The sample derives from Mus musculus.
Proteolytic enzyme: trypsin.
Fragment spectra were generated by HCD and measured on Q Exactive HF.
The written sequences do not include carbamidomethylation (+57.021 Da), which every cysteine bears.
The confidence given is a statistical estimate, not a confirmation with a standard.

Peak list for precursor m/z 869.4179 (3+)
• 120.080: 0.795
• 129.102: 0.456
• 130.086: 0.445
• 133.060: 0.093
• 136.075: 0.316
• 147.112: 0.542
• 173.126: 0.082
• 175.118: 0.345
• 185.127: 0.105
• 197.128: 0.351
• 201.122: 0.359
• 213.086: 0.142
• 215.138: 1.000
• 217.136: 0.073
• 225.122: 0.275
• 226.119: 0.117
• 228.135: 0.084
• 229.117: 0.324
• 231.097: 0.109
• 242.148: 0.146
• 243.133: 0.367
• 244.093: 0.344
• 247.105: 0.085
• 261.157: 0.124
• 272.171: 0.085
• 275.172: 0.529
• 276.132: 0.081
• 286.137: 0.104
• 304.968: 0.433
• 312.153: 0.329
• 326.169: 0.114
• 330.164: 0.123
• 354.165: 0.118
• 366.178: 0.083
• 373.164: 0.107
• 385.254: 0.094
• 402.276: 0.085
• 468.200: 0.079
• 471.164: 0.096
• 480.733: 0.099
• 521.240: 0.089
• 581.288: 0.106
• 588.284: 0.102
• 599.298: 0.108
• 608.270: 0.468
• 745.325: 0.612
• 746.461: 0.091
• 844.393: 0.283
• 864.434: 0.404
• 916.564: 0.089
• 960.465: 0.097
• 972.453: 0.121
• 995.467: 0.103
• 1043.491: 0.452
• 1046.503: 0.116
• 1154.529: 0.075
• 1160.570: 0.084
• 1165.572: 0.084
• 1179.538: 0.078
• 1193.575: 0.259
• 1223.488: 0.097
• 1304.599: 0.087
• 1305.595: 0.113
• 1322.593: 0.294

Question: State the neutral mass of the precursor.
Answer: The m/z less the proton mass (1.00728), all multiplied by 3, is 2605.232 Da.

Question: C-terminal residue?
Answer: Lysine, symbol K.

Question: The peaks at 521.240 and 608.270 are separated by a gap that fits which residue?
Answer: Observed difference: 87.030. Matching residue: serine (S). Residue mass: 87.032.

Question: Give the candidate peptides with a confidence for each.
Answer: ELENLQHTVEELQAQVHSMDGAK [confident, 99%]

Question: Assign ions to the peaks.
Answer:
y1-H2O: 129.10
y1-NH3: 130.09
y1: 147.11
y2-NH3: 201.12
a2: 215.14
b2-H2O: 225.12
internal NL: 228.14
internal VE: 229.12
internal LQ: 242.15
b2: 243.13
internal EN: 244.09
y3: 275.17
internal TVE-H2O: 312.15
internal TVE: 330.16
b3-H2O: 354.17
y7++: 373.16
b4-H2O: 468.20
internal HSMD: 471.16
y5: 521.24
b5-H2O: 581.29
b10-H2O++: 588.28
b5: 599.30
y6: 608.27
y7: 745.33
y8: 844.39
b7: 864.43
y9: 972.45
y18-H2O++: 995.47
y10: 1043.49
y11-NH3: 1154.53
b10: 1193.58
b11-H2O: 1304.60
b11-NH3: 1305.60

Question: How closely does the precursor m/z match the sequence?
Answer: Against the calculated m/z of 869.4220, the error is -4.7 ppm.